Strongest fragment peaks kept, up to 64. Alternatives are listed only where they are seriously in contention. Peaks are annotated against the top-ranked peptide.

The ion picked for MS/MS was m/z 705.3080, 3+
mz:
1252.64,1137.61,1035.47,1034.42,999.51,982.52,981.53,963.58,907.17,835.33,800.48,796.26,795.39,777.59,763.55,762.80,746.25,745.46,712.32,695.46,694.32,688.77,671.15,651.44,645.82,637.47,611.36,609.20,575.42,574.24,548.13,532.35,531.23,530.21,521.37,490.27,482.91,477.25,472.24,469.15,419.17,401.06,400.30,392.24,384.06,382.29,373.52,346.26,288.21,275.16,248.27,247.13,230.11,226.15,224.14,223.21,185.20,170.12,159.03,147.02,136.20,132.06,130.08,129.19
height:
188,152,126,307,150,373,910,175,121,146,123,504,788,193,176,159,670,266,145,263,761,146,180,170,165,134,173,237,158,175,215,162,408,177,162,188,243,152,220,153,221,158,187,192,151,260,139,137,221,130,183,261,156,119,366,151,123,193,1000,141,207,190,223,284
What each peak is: no assignments
Peptide call: not identified
Neutral mass: 2112.902 Da

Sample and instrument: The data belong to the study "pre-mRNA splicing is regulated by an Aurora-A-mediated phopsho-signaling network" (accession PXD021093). In terms of species, the sample is from Homo sapiens. The sample: strain: U2OS; material: whole cell extract; treatment: paclitaxel (mitotic arrest); dose: 1 µg/ml; time: 18 h; extract: anti-GFP affinity purification, on-bead digest. The proteins underwent trypsin digestion. Acquisition was done on Orbitrap Fusion. MS2 resolution: low (0.5 m/z tolerance).